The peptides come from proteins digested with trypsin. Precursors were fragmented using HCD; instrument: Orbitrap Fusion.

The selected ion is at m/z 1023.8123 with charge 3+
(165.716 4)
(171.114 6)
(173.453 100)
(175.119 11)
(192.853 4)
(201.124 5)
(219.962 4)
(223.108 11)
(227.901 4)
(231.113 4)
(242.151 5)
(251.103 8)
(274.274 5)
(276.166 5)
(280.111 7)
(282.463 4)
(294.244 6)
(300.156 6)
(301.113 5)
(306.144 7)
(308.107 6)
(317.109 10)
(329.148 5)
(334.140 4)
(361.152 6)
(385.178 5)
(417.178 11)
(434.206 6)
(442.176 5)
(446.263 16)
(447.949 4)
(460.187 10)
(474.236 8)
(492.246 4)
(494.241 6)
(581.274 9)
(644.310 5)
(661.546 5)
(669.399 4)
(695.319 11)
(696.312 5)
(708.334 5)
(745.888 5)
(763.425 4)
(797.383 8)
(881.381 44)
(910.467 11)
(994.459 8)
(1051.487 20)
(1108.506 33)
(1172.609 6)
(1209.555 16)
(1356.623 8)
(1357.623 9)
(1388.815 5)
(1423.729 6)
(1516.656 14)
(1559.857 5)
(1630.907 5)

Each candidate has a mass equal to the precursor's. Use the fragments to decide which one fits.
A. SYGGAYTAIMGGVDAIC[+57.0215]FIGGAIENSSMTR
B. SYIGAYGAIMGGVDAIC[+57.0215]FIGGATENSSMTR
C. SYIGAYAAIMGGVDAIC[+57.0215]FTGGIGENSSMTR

Option C. The matched b and y ions number 6 for A, 7 for B and 16 for C.

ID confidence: firm
Marked peaks: 175.119 [y1] | 276.166 [y2] | 494.241 [y4] | 581.274 [y5] | 695.319 [y6] | 881.381 [y8] | 994.459 [y9] | 1051.487 [y10] | 1108.506 [y11] | 1209.555 [y12] | 1356.623 [y13] | 1516.656 [y14] | 251.103 [b2] | 492.246 [b5] | 797.383 [b8] | 910.467 [b9] | 474.236 [b5-H2O] | 708.334 [b7-H2O] | 223.108 [a2] | 171.114 [internal IG] | 242.151 [internal IGA] | 280.111 [internal C[+57.0215]F-CO] | 300.156 [internal DAI] | 301.113 [internal GEN] | 306.144 [internal AYA] | 308.107 [internal C[+57.0215]F] | 329.148 [internal GGVD] | 460.187 [internal DAIC[+57.0215]] | 1357.623 [y13 iso1]